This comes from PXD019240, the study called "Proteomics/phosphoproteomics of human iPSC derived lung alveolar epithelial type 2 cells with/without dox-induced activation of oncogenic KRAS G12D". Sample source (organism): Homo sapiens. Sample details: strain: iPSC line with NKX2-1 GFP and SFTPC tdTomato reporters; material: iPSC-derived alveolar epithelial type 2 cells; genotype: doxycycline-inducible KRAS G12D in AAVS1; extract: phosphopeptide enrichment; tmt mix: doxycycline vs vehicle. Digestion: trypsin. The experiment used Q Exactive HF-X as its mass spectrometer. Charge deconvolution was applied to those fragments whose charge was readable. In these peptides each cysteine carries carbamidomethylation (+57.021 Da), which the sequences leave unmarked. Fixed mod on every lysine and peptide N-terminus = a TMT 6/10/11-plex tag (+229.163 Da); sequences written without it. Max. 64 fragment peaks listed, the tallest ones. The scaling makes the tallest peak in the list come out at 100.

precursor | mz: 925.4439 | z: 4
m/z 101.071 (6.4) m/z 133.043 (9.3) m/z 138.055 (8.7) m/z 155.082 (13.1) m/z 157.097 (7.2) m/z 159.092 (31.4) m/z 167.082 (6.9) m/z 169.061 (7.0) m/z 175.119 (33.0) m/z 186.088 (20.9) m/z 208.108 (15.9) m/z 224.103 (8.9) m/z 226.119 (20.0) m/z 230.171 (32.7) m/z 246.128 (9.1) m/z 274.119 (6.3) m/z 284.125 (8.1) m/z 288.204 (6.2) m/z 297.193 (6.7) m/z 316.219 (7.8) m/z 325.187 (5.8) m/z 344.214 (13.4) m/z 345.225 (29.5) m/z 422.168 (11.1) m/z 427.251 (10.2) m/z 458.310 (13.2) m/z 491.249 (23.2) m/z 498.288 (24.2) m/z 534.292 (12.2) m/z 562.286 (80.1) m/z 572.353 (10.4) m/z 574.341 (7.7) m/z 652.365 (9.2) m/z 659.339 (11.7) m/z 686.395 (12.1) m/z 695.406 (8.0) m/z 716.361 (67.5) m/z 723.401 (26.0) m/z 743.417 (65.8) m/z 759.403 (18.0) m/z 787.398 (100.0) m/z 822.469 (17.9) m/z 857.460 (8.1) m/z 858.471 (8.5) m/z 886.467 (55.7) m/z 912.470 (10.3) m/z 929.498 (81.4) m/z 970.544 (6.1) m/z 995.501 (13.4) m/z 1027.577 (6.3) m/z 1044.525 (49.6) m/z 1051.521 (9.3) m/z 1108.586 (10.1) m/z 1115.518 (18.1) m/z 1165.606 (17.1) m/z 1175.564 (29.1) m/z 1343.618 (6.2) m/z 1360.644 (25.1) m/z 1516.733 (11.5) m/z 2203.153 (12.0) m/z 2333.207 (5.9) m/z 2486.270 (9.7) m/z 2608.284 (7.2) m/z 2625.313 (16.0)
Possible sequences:
1. NM(+15.99)APGAVCS(+79.97)PGESKELGVGQMDWGNNLGLR: high
Modified residues: oxidation on M2 and phosphorylation on S9
Chemical formula: C147[13C]8H251N42[15N]2O52PS3
Calculated mass: 3697.7458 Da
Precursor error: +0.2 ppm
Share of listed intensity explained: 86%
Bond coverage: 21 of 29
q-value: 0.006
Precursor neutral mass: 3697.746 Da
Residues whose order the peaks leave open: C8-S9, P10-E12, S13-L16, G17-V18, G19-Q20
Fragment annotation: imm. Q (101.07) | imm. C(cam) (133.04) | internal PG (155.08) | internal GV (157.10) | imm. W (159.09) | y1 (175.12) | internal GQ (186.09) | internal APG (226.12) | intact tag (230.17) | internal PGE (284.13) | y2 (288.20) | a1 (316.22) | internal PGAV (325.19) | b1 (344.21) | y3 (345.23) | b2-CH4SO (427.25) | y4 (458.31) | b2 (491.25) | b3-CH4SO (498.29) | a3 (534.29) | b3 (562.29) | y5 (572.35) | internal ESK (574.34) | b5-CH4SO (652.37) | b4 (659.34) | y6 (686.40) | b5 (716.36) | b6-CH4SO (723.40) | y7 (743.42) | a6 (759.40) | b6 (787.40) | b7-CH4SO (822.47) | internal PGESKE (857.46) | a7 (858.47) | b7 (886.47) | y8-NH3 (912.47) | y8 (929.50) | y9 (1044.53) | b9-H3PO4 (1115.52) | y10 (1175.56) | y12-NH3 (1343.62) | y12 (1360.64) | y14 (1516.73) | y18 (2203.15) | y21 (2486.27)